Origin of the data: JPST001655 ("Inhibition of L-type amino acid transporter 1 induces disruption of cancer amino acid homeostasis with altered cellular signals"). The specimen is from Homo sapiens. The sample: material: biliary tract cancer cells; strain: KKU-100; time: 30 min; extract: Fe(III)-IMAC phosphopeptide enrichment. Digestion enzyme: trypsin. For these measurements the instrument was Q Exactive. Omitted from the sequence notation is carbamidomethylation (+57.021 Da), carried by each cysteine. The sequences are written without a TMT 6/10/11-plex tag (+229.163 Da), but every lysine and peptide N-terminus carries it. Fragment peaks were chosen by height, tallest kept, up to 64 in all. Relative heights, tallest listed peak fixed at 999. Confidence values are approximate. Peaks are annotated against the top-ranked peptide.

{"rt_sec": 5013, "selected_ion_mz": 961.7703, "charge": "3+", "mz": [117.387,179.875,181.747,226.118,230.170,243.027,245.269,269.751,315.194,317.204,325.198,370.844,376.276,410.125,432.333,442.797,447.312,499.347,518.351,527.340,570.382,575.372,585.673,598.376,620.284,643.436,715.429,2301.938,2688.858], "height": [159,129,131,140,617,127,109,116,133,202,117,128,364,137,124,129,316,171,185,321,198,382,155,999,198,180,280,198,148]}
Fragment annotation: 376.276 is y_1 +K, 447.312 is y_2 +A, 518.351 is y_3 +A, 575.372 is y_4 +G, 317.204 is b_1 +S, 527.340 is b_3 +PL, 598.376 is b_4 +A, 715.429 is y_6-CH4SO, 499.347 is a_3, 570.382 is a_4, 230.170 is tag ion
Candidates, best first:
* SPLAPS[+79.9663]EGAGS[+79.9663]DVFDGDLGM[+15.9949]GAAK [high, 90%]
Mods: phosphorylation on S6, phosphorylation on S11 and oxidation on M20
Elemental formula: C111[13C]8H191N27[15N]2O47P2S
Monoisotopic mass: 2882.2852 Da
Precursor error: +1.3 ppm
Intensity explained: 61%
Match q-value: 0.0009
From protein: Receptor tyrosine-protein kinase erbB-2 (ERBB2, P04626)
Observed mass: 2882.289 Da